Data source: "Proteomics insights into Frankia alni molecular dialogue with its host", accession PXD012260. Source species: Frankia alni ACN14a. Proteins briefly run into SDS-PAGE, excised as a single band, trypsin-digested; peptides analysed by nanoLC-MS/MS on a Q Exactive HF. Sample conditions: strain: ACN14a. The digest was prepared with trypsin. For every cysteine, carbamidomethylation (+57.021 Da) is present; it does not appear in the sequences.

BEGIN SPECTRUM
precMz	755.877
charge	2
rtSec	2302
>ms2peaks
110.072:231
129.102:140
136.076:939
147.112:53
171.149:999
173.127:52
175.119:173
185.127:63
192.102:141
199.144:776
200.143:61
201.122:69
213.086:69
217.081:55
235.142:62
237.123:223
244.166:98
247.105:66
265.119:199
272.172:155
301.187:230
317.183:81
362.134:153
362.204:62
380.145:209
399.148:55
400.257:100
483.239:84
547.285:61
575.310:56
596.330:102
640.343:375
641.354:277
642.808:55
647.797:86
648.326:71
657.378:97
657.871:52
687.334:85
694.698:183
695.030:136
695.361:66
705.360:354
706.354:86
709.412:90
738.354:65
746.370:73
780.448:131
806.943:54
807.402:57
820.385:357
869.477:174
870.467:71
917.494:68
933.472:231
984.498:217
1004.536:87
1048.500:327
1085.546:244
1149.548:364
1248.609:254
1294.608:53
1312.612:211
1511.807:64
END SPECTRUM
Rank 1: VVYTDLDGTM(+15.99)VGPK, probability 0.99
Modifications: oxidation on M10 | Chemical formula: C66H107N15O23S | Explained intensity: 66% | Bond coverage: 11 of 13 | Source protein: Haloacid dehalogenase (FRAAL6699, Q0RB66) | Location: 13-26 | Observed mass: 1509.739 Da | Order not shown by the fragments: G8-T9
Peak assignments: y_1 = 147.112; y_2 = 244.166; y_3 = 301.187; y_4 = 400.257; y_5 = 547.285; y_7 = 705.360; y_8 = 820.385; y_9 = 933.472; y_10 = 1048.500; y_11 = 1149.548; y_12 = 1312.612; b_2 = 199.144; b_3 = 362.204; y_1-H2O = 129.102; y_9-CH4SO = 869.477; y_10-CH4SO = 984.498; y_11-CH4SO = 1085.546; y_12-CH4SO = 1248.609; y_12-H2O = 1294.608; y_12-H2O++ = 647.797; a_2 = 171.149; int TD = 217.081; int YT-CO = 237.123; int YT-H2O = 247.105; int YT = 265.119; int YTD-H2O = 362.134; int YTD = 380.145; immonium Y = 136.076
Probable second peptide in the scan: IAPDGEATPTPVISHAILGHNR, 3+, precursor 756.07. Ions: y_1 = 175.119; b_2 = 185.127; y_4 = 483.239; y_5 = 596.330; y_6 = 709.412; y_7 = 780.448; y_9 = 1004.536